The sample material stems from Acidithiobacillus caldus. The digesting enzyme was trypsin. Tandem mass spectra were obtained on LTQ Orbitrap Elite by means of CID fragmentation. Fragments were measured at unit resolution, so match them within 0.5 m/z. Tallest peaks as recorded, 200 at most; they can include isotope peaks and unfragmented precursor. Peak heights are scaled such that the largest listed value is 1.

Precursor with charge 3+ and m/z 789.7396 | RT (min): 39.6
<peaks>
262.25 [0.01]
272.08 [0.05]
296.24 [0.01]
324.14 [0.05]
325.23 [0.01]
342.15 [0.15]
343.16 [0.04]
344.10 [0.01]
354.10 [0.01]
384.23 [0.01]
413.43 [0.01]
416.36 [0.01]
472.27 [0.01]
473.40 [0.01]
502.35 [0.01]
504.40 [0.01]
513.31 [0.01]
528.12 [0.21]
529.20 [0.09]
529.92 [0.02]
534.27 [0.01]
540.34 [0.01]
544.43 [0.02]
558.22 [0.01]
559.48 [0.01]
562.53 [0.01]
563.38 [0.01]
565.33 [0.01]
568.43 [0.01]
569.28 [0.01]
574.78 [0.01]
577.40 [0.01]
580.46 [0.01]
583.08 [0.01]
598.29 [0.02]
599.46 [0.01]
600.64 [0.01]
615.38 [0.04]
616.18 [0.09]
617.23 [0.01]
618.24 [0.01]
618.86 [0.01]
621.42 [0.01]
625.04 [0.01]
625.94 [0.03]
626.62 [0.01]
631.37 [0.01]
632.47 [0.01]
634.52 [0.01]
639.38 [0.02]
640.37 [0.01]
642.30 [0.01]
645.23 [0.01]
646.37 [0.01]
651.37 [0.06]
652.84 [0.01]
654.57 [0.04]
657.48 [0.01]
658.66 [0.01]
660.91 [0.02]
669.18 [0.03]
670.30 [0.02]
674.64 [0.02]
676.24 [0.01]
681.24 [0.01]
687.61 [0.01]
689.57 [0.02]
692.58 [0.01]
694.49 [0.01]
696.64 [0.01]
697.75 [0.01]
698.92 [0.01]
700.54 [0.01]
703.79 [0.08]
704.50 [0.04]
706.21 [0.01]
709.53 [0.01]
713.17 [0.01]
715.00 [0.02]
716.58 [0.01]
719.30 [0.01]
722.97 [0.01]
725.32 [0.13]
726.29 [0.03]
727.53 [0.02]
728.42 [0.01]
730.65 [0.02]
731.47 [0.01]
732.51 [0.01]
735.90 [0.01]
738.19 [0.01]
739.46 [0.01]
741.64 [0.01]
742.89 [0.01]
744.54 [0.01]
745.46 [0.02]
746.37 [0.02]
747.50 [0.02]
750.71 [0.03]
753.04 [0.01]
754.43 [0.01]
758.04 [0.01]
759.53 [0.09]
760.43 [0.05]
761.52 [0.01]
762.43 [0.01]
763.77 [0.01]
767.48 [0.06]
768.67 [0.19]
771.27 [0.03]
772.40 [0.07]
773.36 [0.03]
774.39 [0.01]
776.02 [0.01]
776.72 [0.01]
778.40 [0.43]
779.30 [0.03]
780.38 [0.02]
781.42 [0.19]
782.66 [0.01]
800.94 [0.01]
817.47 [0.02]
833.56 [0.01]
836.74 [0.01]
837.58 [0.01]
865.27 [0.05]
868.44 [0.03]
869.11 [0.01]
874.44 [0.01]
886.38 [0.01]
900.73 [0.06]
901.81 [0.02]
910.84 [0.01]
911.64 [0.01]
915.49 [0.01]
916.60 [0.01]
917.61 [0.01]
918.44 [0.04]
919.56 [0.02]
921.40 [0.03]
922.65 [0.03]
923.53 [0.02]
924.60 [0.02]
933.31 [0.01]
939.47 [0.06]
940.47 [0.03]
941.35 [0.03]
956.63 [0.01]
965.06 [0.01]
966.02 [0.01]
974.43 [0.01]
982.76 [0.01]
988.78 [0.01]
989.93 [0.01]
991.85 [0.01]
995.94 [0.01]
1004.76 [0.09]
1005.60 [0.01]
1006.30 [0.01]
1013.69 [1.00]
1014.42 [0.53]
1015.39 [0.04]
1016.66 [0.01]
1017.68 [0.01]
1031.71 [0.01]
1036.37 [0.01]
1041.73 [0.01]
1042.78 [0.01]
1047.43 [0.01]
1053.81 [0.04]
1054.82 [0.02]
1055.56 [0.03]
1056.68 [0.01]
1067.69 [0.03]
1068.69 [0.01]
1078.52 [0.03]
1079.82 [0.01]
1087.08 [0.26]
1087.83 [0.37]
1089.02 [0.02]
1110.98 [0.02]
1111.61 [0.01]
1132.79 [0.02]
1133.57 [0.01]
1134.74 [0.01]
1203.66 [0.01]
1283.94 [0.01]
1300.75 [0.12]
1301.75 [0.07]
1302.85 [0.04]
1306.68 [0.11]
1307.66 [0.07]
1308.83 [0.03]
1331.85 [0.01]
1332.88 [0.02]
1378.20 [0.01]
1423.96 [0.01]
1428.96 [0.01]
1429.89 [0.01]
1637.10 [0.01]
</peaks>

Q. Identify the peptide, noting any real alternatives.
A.
* GHFPEAGATAKPATLTNAQLEDK: 0.99

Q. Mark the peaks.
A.
324.14  b3-H2O
342.15  b3
615.38  y5-NH3
616.18  b19-H2O+++
669.18  b14++
725.32  y21+++ or b15++
750.71  y14++
767.48  b8
865.27  y17++
868.44  b9
900.73  y18++
918.44  y8
919.56  y8 M+1
921.40  b10-H2O
939.47  b10
940.47  b10 M+1
1004.76  y20-H2O++
1013.69  y20++
1053.81  b21++
1067.69  b11
1068.69  b11 M+1
1087.08  y21++
1132.79  y10
1300.75  y12
1301.75  y12 M+1